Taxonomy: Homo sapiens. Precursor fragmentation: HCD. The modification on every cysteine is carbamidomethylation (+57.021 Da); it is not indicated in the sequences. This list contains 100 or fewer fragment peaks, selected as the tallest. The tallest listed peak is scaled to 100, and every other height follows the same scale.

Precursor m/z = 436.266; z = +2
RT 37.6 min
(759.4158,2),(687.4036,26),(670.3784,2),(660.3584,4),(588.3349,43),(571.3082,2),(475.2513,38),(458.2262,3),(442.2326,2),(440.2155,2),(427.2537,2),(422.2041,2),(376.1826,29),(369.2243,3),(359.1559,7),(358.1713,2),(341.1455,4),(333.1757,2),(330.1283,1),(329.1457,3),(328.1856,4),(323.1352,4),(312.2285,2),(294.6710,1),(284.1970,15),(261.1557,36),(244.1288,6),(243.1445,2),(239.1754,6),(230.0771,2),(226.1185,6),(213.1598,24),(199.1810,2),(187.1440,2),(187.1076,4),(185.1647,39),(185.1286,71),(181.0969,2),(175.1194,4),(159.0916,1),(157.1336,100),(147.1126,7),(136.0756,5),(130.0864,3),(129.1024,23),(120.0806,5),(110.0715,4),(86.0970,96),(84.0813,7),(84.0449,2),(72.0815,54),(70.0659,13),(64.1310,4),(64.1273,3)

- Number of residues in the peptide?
  Residues: 8.

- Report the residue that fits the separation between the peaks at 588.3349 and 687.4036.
  Here the gap is 99.0687, a match for valine (V) with its residue mass of 99.0684.

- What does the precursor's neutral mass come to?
  It comes to 870.517 Da, via (m/z − 1.00728) × 2.

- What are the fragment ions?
  72.0815  V immonium
84.0813  K-NH3 immonium
86.0970  L/I immonium
129.1024  y1-H2O
130.0864  y1-NH3
147.1126  y1
157.1336  a2
185.1286  b2
185.1647  LV-CO internal
213.1598  LV internal
230.0771  N(+0.98)N internal
243.1445  y2-H2O
244.1288  y2-NH3
261.1557  y2
284.1970  b3
294.6710  y5(2+)
312.2285  VLV internal
328.1856  LVN(+0.98) internal
329.1457  VN(+0.98)N internal
358.1713  y3-H2O
359.1559  y3-NH3
376.1826  y3
427.2537  VLVN(+0.98) internal
442.2326  LVN(+0.98)N internal
458.2262  y4-NH3
475.2513  y4
571.3082  y5-NH3
588.3349  y5
670.3784  y6-NH3
687.4036  y6

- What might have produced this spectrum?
  ALVLVN(+0.98)NK
Est. probability: 99%
Other possibilities: nothing close

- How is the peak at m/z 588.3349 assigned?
  That's y5 at m/z 588.3349, in other words the last 5 residues (LVNNK), charge 1+.

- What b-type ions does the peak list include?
  b2 and b3.

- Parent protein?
  Biglycan (BGN, P21810), residues 118 to 125.

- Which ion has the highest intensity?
  You are looking at a2 at m/z 157.1336, which corresponds to the first 2 residues (AL), charge 1+, minus CO.